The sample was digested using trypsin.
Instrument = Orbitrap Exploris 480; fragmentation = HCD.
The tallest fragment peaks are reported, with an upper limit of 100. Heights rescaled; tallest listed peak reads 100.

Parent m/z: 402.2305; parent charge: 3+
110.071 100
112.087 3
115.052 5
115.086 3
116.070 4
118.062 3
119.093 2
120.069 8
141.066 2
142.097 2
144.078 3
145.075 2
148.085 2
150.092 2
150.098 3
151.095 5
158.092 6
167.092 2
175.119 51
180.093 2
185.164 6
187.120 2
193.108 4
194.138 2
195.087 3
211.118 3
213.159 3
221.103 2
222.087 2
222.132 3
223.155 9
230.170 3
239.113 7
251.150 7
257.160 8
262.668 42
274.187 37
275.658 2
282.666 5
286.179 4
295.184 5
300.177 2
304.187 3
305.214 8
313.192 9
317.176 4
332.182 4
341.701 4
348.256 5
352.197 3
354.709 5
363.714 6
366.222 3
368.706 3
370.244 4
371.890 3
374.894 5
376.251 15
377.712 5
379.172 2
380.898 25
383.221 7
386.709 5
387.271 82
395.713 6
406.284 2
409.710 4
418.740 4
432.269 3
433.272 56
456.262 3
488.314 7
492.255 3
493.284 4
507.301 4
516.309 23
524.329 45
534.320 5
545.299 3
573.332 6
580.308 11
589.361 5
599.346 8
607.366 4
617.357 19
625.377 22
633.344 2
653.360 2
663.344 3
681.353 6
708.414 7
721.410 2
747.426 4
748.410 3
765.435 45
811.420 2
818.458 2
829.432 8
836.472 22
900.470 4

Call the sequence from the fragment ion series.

Precursor m/z 402.2305, charge 3+, neutral mass 1203.670 Da.

Beginning at water plus a proton (19.018), read the y ions from the C-terminus:
y1 175.119: +156.101 = R
y2 274.187: +99.068 = V
y3 387.271: +113.084 = L/I
y4 524.329: +137.058 = H
y5 625.377: +101.048 = T
y7 829.432: +204.055 = a gap that may be G + M(+15.99) (this step gives no order)
Intact peptide (MH+) less the final y ion: 375.24 = A with the terminal +304.21

The b ladder begins at 1.007 (a proton) and is read from the N-terminus:
b1 376.251: +375.244 = A with the terminal +304.21
b2 433.272: +57.021 = G
b3 580.308: +147.036 = M(+15.99)
b4 681.353: +101.045 = T

The matching sequence is [TMTpro]-AGM[Oxidation]THIVR, which has a calculated mass of 1203.672 Da. The masses do not tell L from I, so that choice is not read from the ladders.

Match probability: 0.99
Marked peaks: 110.071 -> imm H, 112.087 -> imm R-NH3, 158.092 -> y1-NH3+, 175.119 -> y1+, 185.164 -> int. IV-CO, 194.138 -> y3++, 211.118 -> int. TH-CO, 213.159 -> int. IV, 221.103 -> int. TH-H2O, 223.155 -> int. HI-CO, 239.113 -> int. TH, 251.150 -> int. HI, 257.160 -> y2-NH3+, 262.668 -> y4++, 274.187 -> y2+, 304.187 -> y5-H2O++, 305.214 -> intact tag, 313.192 -> y5++, 348.256 -> a1+, 352.197 -> int. THI, 354.709 -> y6-CH4SO++, 370.244 -> y3-NH3+, 376.251 -> b1+, 380.898 -> precursor-CH4SO+++, 386.709 -> y6++, 387.271 -> y3+, 409.710 -> b5++, 433.272 -> b2+, 507.301 -> y4-NH3+, 516.309 -> b3-CH4SO+, 524.329 -> y4+, 580.308 -> b3+, 607.366 -> y5-H2O+, 617.357 -> b4-CH4SO+, 625.377 -> y5+, 653.360 -> a4+, 663.344 -> b4-H2O+, 681.353 -> b4+, 708.414 -> y6-CH4SO+, 765.435 -> y7-CH4SO+, 811.420 -> y7-H2O+, 829.432 -> y7+